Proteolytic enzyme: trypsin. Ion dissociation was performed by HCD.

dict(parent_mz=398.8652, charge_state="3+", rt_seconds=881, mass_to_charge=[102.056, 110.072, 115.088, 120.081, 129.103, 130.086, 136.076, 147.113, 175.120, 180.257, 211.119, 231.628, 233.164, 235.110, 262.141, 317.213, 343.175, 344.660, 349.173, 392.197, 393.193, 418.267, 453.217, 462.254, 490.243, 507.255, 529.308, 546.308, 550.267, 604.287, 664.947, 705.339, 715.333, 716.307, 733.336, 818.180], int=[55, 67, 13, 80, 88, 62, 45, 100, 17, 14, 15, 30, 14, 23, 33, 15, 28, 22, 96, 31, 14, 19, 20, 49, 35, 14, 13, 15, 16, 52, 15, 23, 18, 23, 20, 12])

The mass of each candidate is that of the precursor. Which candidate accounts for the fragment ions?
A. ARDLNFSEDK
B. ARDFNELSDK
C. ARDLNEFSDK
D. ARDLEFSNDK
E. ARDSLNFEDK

B.

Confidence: 0.99
Fragment annotation:
102.06: imm. E
120.08: imm. F
129.10: y1-H2O
130.09: y1-NH3
147.11: y1
211.12: b2-NH3
231.63: y4^2
262.14: y2
343.18: b3
344.66: y6-NH3^2
349.17: y3
393.19: prec-NH3^3
462.25: y4
490.24: b4
604.29: b5
705.34: y6
716.31: b6-NH3
733.34: b6